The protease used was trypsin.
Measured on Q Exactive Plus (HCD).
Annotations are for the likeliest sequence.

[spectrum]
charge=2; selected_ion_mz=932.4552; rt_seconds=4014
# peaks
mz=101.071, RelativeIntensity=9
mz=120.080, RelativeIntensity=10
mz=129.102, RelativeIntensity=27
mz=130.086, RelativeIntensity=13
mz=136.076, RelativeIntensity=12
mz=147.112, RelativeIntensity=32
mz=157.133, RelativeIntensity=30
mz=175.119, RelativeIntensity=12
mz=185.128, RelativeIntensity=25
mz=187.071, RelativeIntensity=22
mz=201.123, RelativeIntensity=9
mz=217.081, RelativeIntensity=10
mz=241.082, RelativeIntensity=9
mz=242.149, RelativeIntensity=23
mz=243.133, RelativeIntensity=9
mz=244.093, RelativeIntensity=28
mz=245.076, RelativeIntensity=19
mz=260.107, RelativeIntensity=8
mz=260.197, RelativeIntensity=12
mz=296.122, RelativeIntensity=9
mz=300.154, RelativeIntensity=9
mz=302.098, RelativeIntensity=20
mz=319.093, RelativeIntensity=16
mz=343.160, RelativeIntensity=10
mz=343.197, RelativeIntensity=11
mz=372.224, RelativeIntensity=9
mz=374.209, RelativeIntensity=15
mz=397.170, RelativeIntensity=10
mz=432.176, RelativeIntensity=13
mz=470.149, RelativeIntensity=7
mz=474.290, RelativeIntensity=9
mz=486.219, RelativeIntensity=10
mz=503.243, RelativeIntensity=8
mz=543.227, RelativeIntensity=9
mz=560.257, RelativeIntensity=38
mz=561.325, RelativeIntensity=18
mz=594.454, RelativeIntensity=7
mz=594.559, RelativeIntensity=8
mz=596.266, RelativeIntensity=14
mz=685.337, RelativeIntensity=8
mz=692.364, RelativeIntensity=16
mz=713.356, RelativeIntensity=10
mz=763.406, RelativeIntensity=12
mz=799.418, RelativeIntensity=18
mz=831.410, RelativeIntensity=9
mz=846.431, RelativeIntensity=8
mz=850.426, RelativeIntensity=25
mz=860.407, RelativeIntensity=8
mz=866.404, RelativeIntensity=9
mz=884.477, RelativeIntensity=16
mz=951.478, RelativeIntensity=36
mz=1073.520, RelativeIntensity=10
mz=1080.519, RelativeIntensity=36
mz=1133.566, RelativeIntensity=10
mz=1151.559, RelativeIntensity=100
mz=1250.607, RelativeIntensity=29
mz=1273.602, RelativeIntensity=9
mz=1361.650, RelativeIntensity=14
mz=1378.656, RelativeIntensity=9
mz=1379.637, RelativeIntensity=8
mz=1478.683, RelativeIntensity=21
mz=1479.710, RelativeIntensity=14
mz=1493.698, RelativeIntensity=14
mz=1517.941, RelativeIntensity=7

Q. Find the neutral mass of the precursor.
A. 1862.896 Da = 2 × (m/z − 1.00728).

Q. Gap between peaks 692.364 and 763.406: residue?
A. It works out to 71.042, which fits alanine (A) (residue mass 71.037).

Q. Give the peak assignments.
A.
m/z 147.11: y1 +K
m/z 260.20: y2 +L
m/z 474.29: y4 +DV
m/z 561.33: y5 +S
m/z 692.36: y6 +M
m/z 763.41: y7 +A
m/z 850.43: y8 +S
m/z 951.48: y9 +T
m/z 1080.52: y10 +E
m/z 1151.56: y11 +A
m/z 1493.70: y14 +DQV
m/z 185.13: b2 +AL
m/z 242.15: b3 +G
m/z 486.22: b5 +ED
m/z 129.10: y1-H2O
m/z 130.09: y1-NH3
m/z 1361.65: y13-NH3
m/z 596.27: b6-H2O
m/z 157.13: a2
m/z 187.07: int(GE)
m/z 217.08: int(ED-CO)
m/z 244.09: int(DQ)
m/z 245.08: int(ED)
m/z 300.15: int(LGE)
m/z 302.10: int(GED)
m/z 343.16: int(DQV)
m/z 101.07: imm(Q)

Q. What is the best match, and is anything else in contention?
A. {"ALGEDQVAETSAMSDVLK": "secure, 99%"}

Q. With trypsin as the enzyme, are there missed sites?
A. The peptide contains none.

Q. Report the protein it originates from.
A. C2 domain-containing protein 2 (C2CD2, Q9Y426), residues 196 to 213.

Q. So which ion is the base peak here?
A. The signal at m/z 1151.559 is annotated y11: the last 11 residues (AETSAMSDVLK), charge 1+.

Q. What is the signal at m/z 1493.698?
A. The signal at m/z 1493.698 corresponds to y14, namely the last 14 residues (DQVAETSAMSDVLK), charge 1+.